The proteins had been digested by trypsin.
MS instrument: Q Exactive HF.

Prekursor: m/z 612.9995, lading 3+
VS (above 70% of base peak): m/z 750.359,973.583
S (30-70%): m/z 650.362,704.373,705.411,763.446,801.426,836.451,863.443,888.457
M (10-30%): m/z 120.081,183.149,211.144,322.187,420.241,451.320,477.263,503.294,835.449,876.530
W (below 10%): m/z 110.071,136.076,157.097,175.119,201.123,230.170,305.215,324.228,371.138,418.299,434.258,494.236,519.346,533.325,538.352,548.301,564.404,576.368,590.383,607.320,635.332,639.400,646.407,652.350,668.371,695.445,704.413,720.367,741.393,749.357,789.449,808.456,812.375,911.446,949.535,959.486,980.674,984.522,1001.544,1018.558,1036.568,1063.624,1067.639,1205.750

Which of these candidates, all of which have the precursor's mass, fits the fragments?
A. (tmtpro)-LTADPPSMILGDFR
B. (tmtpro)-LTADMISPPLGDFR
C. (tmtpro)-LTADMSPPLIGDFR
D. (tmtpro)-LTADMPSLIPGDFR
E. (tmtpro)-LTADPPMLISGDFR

Option B, (tmtpro)-LTADMISPPLGDFR. The matched b and y ions number 8 for A, 15 for B, 10 for C, 10 for D and 7 for E.

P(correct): 0.99
Peak assignments:
175.12 → y1
322.19 → y2
494.24 → y4
607.32 → y5
704.37 → y6
801.43 → y7
888.46 → y8
1001.54 → y9
418.30 → b1
519.35 → b2
590.38 → b3
705.41 → b4
836.45 → b5
949.54 → b6
1036.57 → b7
984.52 → y9-NH3
1018.56 → b7-H2O
808.46 → a5
120.08 → Imm-F
305.22 → cleaved tag